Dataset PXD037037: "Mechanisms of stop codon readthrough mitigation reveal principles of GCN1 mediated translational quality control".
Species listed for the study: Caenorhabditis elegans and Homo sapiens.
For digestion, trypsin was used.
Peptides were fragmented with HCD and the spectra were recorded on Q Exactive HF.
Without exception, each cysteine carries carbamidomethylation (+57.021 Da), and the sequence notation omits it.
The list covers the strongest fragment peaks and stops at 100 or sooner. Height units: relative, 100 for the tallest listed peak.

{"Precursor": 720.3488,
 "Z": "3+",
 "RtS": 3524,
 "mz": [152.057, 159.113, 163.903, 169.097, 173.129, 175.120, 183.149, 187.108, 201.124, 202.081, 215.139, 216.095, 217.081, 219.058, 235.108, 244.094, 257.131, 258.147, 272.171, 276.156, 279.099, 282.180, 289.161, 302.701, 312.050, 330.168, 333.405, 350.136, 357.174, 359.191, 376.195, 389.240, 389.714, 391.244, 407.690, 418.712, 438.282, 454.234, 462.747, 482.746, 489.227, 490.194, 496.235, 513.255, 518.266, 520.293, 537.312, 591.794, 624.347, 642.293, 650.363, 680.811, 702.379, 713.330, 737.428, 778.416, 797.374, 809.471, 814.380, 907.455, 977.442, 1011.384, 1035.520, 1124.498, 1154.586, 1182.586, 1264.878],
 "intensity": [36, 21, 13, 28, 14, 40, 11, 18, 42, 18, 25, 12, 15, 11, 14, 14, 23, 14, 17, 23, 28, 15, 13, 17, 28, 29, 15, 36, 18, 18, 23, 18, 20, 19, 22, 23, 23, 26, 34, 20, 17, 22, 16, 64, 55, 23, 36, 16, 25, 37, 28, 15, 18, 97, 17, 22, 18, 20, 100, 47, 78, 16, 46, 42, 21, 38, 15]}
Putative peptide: APIRPDQEQFYTAEHSNR
Reliability: 99%
Alternative assignments: -
Formula: C93H139N29O31; Monoisotopic mass: 2158.0192 Da; Mass error: +2.5 ppm; Matched intensity: 57%; Bonds covered: 15 of 17; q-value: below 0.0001; Protein match: Uncharacterized protein (CELE_R07E5.7, Q21821)
Peak labels:
ion	m/z
y1	175.120
y2	289.161
y3	376.195
y4	513.255
y4^2	257.131
y5	642.293
y6	713.330
y6^2	357.174
y7	814.380
y7^2	407.690
y8	977.442
y8^2	489.227
y9	1124.498
b2	169.097
b3	282.180
b4	438.282
b6	650.363
b7	778.416
b7^2	389.714
b8	907.455
b8^2	454.234
b9	1035.520
b9^2	518.266
b10	1182.586
b10^2	591.794
y4-NH3	496.235
a10	1154.586
SN internal	202.081
DQ-CO internal	216.095
DQ internal	244.094